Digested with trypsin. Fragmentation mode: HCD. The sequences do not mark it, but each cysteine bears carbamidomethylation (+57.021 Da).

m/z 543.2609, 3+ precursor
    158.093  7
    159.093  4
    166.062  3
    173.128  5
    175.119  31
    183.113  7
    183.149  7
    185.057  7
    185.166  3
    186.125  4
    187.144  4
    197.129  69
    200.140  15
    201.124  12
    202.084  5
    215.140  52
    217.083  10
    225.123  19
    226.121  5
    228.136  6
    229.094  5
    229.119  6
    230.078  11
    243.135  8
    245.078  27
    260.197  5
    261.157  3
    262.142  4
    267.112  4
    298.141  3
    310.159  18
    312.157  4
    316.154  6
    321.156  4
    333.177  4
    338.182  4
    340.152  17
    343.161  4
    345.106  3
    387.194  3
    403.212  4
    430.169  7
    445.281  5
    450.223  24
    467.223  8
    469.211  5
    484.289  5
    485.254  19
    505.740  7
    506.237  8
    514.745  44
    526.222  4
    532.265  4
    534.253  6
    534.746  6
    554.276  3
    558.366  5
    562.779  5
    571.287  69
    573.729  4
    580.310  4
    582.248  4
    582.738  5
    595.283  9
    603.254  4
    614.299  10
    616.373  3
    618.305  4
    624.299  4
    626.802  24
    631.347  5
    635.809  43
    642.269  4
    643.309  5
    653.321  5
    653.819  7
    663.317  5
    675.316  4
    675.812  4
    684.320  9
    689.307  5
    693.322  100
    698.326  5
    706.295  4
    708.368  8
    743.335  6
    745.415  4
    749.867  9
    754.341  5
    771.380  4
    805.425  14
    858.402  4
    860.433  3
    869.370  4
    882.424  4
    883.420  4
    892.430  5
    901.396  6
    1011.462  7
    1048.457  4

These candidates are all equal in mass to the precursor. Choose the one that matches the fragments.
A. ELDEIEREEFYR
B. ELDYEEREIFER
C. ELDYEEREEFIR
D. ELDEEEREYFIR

Best fit: A
Matched b and y fragment ions: 12 for A, 7 for B, 6 for C and 7 for D.

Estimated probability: 99%
Fragment annotation: 175.119 y1 +R, 338.182 y2 +Y, 485.254 y3 +F, 614.299 y4 +E, 743.335 y5 +E, 450.223 y6++ +R, 514.745 y7++ +E, 571.287 y8++ +I, 635.809 y9++ +E, 693.322 y10++ +D, 749.867 y11++ +L, 243.135 b2 +EL, 158.093 y1-NH3, 321.156 y2-NH3, 1011.462 y7-NH3, 505.740 y7-H2O++, 506.237 y7-NH3++, 562.779 y8-NH3++, 626.802 y9-H2O++, 684.320 y10-H2O++, 225.123 b2-H2O, 340.152 b3-H2O, 215.140 a2, 201.124 int LD-CO, 217.083 int DE-CO, 229.119 int LD, 245.078 int DE